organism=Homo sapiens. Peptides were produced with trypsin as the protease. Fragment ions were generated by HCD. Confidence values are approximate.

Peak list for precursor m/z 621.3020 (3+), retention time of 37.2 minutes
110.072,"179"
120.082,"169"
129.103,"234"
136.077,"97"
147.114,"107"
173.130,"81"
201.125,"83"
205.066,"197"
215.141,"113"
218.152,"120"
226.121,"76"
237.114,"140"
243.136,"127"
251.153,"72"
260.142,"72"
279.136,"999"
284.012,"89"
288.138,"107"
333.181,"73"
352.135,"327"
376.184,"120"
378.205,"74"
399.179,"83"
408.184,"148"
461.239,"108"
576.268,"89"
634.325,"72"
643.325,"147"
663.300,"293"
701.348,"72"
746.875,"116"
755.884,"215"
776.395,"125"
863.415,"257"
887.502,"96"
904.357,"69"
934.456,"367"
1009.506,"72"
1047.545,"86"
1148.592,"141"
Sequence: M(ox)GFPQHTIASLSDQDAK (prob. 99%)
Modified residues: oxidation on M1; Formula: C79H124N22O28S
Peak assignments:
  147.114 y1
  218.152 y2
  333.181 y3
  461.239 y4
  576.268 y5
  663.300 y6
  776.395 y7
  863.415 y8
  934.456 y9
  1047.545 y10
  1148.592 y11
  643.325 y12^2
  755.884 y14^2
  205.066 b2
  352.135 b3
  408.184 b7^2
  129.103 y1-H2O
  201.125 y2-NH3
  634.325 y12-H2O^2
  746.875 y14-H2O^2
  288.138 b3-CH4SO
  399.179 b7-H2O^2
  215.141 int TI
  226.121 int PQ
  110.072 Imm-H
  120.082 Imm-F